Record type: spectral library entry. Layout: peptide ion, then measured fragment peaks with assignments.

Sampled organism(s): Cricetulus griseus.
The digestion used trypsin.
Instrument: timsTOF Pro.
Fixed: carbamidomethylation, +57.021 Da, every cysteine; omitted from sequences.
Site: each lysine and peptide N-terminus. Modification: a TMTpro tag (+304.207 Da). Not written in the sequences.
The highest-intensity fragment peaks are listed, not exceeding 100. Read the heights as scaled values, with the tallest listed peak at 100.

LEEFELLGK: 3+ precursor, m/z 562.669
• 102.06 <5> Imm-E
• 114.06 <4>
• 119.10 <2>
• 120.08 <61> Imm-F
• 138.06 <3>
• 142.09 <2>
• 145.08 <2>
• 159.09 <2>
• 164.11 <2>
• 170.07 <2>
• 173.15 <2>
• 175.15 <3>
• 182.10 <2>
• 201.13 <2>
• 203.12 <2>
• 205.10 <10>
• 209.10 <4>
• 251.25 <58>
• 255.25 <71>
• 258.10 <2>
• 259.26 <100>
• 263.28 <98>
• 265.17 <8>
• 265.28 <98>
• 285.16 <3>
• 285.67 <1>
• 291.11 <3>
• 298.13 <1>
• 304.23 <6>
• 308.16 <2>
• 320.23 <3>
• 325.12 <3>
• 347.24 <7>
• 371.03 <3>
• 372.78 <3>
• 388.15 <3>
• 390.30 <4> a1
• 400.75 <1>
• 406.26 <1>
• 418.30 <8> b1
• 432.26 <2>
• 434.26 <4>
• 451.34 <2>
• 453.33 <3>
• 457.20 <3>
• 461.31 <2>
• 476.28 <2>
• 491.28 <3>
• 492.77 <5>
• 508.09 <4>
• 508.34 <33> y2
• 508.76 <1>
• 510.25 <2>
• 516.30 <2>
• 517.21 <3>
• 520.23 <2>
• 520.35 <2>
• 545.33 <3>
• 547.34 <14> b2
• 572.43 <2>
• 588.40 <1>
• 598.41 <4>
• 603.37 <4>
• 621.42 <8> y3
• 622.34 <2>
• 622.45 <2>
• 631.42 <5>
• 648.32 <1>
• 648.39 <6> a3
• 658.37 <2> b3-H2O
• 675.39 <9>
• 676.38 <48> b3
• 694.40 <2>
• 696.34 <1>
• 715.46 <1>
• 716.41 <3>
• 717.41 <5>
• 718.41 <9>
• 735.40 <2>
• 761.45 <3>
• 775.42 <2>
• 783.55 <8>
• 795.45 <1> a4
• 796.45 <4>
• 800.47 <3>
• 819.47 <3>
• 823.45 <39> b4
• 862.45 <2>
• 864.55 <2>
• 892.51 <1>
• 925.50 <2>
• 934.48 <3> b5-H2O
• 940.40 <2>
• 952.50 <22> b5
• 955.50 <2>
• 966.49 <2>
• 1019.56 <2>
• 1041.68 <3>
• 1043.60 <5>
• 1072.47 <2>
ID confidence: 99%

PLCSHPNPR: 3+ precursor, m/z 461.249
• 110.07 <100> Imm-H
• 116.05 <16>
• 121.04 <6>
• 158.09 <16> y1-NH3
• 162.09 <8>
• 167.09 <23>
• 175.12 <17> y1
• 178.13 <4>
• 212.11 <3>
• 218.11 <2>
• 223.16 <8>
• 225.10 <2>
• 229.15 <17>
• 239.13 <10>
• 243.13 <8>
• 247.16 <8>
• 249.14 <17>
• 253.24 <65>
• 255.15 <4> y2-NH3
• 255.25 <62>
• 259.26 <59>
• 261.27 <65>
• 265.28 <74>
• 272.18 <3> y2
• 277.09 <7>
• 279.16 <11>
• 287.13 <7>
• 297.15 <6>
• 303.21 <8>
• 305.22 <20> whole tag
• 308.17 <1>
• 331.14 <2>
• 335.13 <7>
• 345.28 <5>
• 349.11 <1>
• 350.18 <1>
• 357.29 <8>
• 369.19 <15> y3-NH3
• 380.15 <2>
• 383.21 <5>
• 385.13 <2> internal-CSH
• 386.21 <4> y3
• 389.16 <4>
• 393.20 <5>
• 409.23 <3>
• 415.14 <5>
• 424.75 <1>
• 448.25 <1>
• 466.24 <7> y4-NH3
• 483.27 <24> y4
• 487.36 <8> a2
• 515.35 <8> b2
• 529.25 <2>
• 539.28 <1>
• 567.27 <2>
• 577.26 <2>
• 584.38 <7>
• 585.28 <2>
• 603.30 <1> y5-NH3
• 620.34 <2> y5
• 624.26 <1>
• 647.38 <3> a3
• 671.41 <2>
• 674.40 <1>
• 675.38 <2> b3
• 676.24 <1>
• 679.39 <1>
• 690.33 <3> y6-NH3
• 692.35 <1>
• 694.29 <1>
• 703.31 <2>
• 707.37 <4> y6
• 710.30 <2>
• 713.30 <1>
• 726.37 <2>
• 734.43 <2>
• 778.41 <1>
• 839.37 <1>
• 851.36 <3>
• 867.39 <4> y7
• 962.45 <1> y8-H2O
• 1101.39 <3>
ID confidence: 99%

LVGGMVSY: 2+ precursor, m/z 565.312
• 123.04 <17>
• 136.07 <75> Imm-Y
• 137.08 <5> Imm-Y+i
• 147.05 <12>
• 158.11 <4>
• 165.06 <39>
• 182.08 <18> y1
• 183.09 <4>
• 203.13 <3>
• 207.10 <4>
• 223.11 <4>
• 227.08 <1>
• 230.17 <2>
• 237.10 <9>
• 239.15 <19>
• 248.19 <2>
• 253.24 <78>
• 255.25 <100>
• 259.26 <83>
• 261.27 <92>
• 265.08 <3>
• 265.28 <94>
• 269.11 <1> y2
• 272.67 <2>
• 307.14 <1>
• 313.18 <6>
• 317.19 <5>
• 319.16 <5>
• 341.22 <3>
• 345.19 <1>
• 355.17 <4>
• 376.25 <3>
• 383.18 <2>
• 390.30 <6> a1
• 393.22 <2>
• 417.30 <1>
• 418.30 <27> b1
• 447.28 <6>
• 450.78 <1>
• 451.32 <4>
• 465.37 <1>
• 466.29 <1>
• 484.25 <1>
• 488.30 <1>
• 489.38 <2> a2
• 490.29 <5>
• 516.36 <2>
• 517.36 <11> b2
• 525.29 <1>
• 546.33 <2>
• 548.32 <11>
• 571.30 <2>
• 574.39 <14> b3
• 580.36 <6>
• 584.22 <1>
• 587.42 <1>
• 596.35 <1>
• 603.42 <8> a4
• 604.41 <1>
• 609.37 <3>
• 618.38 <6>
• 622.34 <2>
• 625.38 <2>
• 627.39 <1>
• 629.43 <1>
• 630.41 <3>
• 631.41 <88> b4
• 637.35 <6>
• 638.37 <1>
• 644.49 <1>
• 653.37 <1>
• 657.44 <4>
• 662.42 <1>
• 666.33 <1>
• 673.45 <1>
• 686.48 <3>
• 697.40 <2>
• 704.46 <1>
• 706.39 <4>
• 724.40 <5>
• 728.46 <3>
• 733.45 <2>
• 734.45 <35> a5
• 761.45 <1>
• 762.45 <55> b5
• 765.45 <1>
• 771.46 <1>
• 774.41 <3>
• 782.43 <1>
• 786.46 <2>
• 819.51 <2>
• 822.48 <1>
• 833.52 <4> a6
• 859.56 <1>
• 861.52 <2> b6
• 925.61 <1>
• 930.56 <2>
• 955.51 <1>
• 1003.50 <1>
• 1114.72 <1>
ID confidence: 99%